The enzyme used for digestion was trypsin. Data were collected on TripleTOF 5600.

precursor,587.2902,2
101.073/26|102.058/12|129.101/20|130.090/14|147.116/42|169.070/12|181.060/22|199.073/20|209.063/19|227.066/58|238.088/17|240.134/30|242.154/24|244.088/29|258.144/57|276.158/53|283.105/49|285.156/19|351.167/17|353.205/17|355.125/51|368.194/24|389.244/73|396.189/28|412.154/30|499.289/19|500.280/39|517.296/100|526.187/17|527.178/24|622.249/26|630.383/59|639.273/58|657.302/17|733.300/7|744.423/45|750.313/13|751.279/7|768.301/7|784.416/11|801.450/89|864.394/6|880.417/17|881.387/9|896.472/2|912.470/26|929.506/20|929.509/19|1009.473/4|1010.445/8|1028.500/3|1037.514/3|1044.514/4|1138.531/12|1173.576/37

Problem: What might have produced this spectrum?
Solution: {"EDQGNIQIEK": "almost certain, 99%"}

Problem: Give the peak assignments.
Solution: 276.158 -> y2, 389.244 -> y3, 517.296 -> y4, 630.383 -> y5, 744.423 -> y6, 801.450 -> y7, 929.506 -> y8, 1044.514 -> y9, 129.101 -> y1-H2O, 258.144 -> y2-H2O, 499.289 -> y4-H2O, 500.280 -> y4-NH3, 784.416 -> y7-NH3, 912.470 -> y8-NH3, 227.066 -> b2-H2O, 355.125 -> b3-H2O, 412.154 -> b4-H2O, 526.187 -> b5-H2O, 527.178 -> b5-NH3, 639.273 -> b6-H2O, 768.301 -> b7-NH3, 880.417 -> b8-H2O, 881.387 -> b8-NH3, 1009.473 -> b9-H2O, 1010.445 -> b9-NH3, 1173.576 -> parent, 285.156 -> int GNI

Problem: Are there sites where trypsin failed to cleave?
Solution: Zero missed sites.

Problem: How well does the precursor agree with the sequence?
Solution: Using the theoretical m/z of 587.2909, one obtains an error of -1.3 ppm.

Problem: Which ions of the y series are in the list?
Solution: y2, y3, y4, y5, y6, y7, y8 and y9.

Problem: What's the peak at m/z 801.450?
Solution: That peak, m/z 801.450, is y7: the last 7 residues (GNIQIEK), charge 1+.